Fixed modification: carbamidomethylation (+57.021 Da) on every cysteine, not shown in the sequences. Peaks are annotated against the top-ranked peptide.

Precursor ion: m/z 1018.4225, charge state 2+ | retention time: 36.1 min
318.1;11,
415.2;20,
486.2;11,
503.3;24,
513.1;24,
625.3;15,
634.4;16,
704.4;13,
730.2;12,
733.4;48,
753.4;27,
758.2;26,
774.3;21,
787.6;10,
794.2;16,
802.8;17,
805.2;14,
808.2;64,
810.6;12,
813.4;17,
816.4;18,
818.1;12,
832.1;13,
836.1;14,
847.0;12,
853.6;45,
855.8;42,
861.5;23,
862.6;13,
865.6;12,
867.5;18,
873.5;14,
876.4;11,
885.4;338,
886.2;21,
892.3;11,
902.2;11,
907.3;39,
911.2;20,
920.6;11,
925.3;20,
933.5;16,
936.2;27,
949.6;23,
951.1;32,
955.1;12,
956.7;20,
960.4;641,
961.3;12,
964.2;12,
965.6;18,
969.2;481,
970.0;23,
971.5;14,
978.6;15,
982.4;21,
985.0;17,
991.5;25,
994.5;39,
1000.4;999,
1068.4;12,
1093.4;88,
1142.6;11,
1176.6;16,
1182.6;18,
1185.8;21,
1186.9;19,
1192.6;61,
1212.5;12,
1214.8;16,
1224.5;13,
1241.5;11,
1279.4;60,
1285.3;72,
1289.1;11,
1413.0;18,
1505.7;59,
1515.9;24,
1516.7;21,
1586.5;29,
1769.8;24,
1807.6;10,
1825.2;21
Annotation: 503.3 = y5, 733.4 = y7, 1093.4 = y10, 1192.6 = y11, 1505.7 = y14, 753.4 = y14²⁺, 1769.8 = y16, 885.4 = y16²⁺, 513.1 = b4-H2O, 925.3 = b8-H2O, 1285.3 = b11-H2O, 1586.5 = b14-H2O, 969.2 = parent-H3PO4²⁺
Match: EHPS[+79.9663]PESVCAETEAGSIR, probability 99%
PTMs: phosphorylation on S4
Elemental formula: C79H127N24O35PS
Explained intensity: 31%
Bonds covered: 6 of 17
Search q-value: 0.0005
From protein: Uncharacterized protein CXorf49 homolog (Q9D454)
Organism: Mus musculus
Precursor neutral mass: 2034.830 Da

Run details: Taxonomy: Mus musculus. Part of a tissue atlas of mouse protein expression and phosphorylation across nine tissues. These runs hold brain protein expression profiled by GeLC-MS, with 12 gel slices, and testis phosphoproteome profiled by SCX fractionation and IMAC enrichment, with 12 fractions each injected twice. Experimental condition: run type: fraction series; material: testis; extract: phosphopeptides, SCX-IMAC enrichment; fraction: 8. Protease used: trypsin. Fragmentation by CID; spectra measured on LTQ Orbitrap. Fragment m/z values are accurate only to about 0.5.